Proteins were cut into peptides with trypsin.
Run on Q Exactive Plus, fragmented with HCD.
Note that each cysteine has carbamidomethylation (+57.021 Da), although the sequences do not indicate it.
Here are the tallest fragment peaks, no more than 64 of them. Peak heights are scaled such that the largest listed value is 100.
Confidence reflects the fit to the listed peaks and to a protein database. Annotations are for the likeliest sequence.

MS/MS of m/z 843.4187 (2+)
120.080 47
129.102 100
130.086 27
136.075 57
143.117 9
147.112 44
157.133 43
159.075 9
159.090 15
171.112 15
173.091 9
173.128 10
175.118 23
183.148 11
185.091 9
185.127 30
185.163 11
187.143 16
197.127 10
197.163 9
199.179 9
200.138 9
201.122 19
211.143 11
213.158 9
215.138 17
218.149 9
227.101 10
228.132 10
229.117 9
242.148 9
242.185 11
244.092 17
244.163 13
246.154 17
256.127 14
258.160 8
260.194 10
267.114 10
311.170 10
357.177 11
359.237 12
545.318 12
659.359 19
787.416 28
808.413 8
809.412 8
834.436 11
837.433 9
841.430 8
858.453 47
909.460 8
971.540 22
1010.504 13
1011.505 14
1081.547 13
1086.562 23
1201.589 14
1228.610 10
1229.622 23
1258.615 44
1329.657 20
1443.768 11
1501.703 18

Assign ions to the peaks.
a2 157.133 | immonium W 159.090 | y1 175.118 | b2 185.127 | b3 242.148 | internal GDA 244.092 | y2 246.154 | b4 357.177 | y3 359.237 | y4 545.318 | y5 659.359 | y6 787.416 | y7-NH3 841.430 | y7 858.453 | y8 971.540 | y9 1086.562 | y10 1201.589 | y11 1258.615 | y12 1329.657 | y14 1501.703

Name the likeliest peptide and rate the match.
ALGDAGDDLAQNWIAR, 99%